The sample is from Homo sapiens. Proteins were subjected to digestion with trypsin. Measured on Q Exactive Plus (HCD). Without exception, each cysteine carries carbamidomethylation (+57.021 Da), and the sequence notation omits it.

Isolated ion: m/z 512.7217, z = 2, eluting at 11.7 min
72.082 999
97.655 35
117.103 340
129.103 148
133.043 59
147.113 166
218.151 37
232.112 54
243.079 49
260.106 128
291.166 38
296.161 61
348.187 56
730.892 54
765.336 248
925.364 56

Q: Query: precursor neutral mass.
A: (m/z − 1.00728) × 2 = 1023.429 Da.

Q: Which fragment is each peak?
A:
  147.113 y1
  291.166 y3
  348.187 y4
  765.336 y8
  925.364 y9
  260.106 b2
  129.103 y1-H2O
  232.112 a2
  72.082 imm V
  133.043 imm C(cam)

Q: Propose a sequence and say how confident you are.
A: VCSNDTGSGK 0.99

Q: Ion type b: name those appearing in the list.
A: b2.

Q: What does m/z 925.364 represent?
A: m/z 925.364 corresponds to y9, i.e. the last 9 residues (CSNDTGSGK), charge 1+.

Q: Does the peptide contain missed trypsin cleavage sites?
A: No missed sites.

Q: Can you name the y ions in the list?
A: y1, y3, y4, y8 and y9.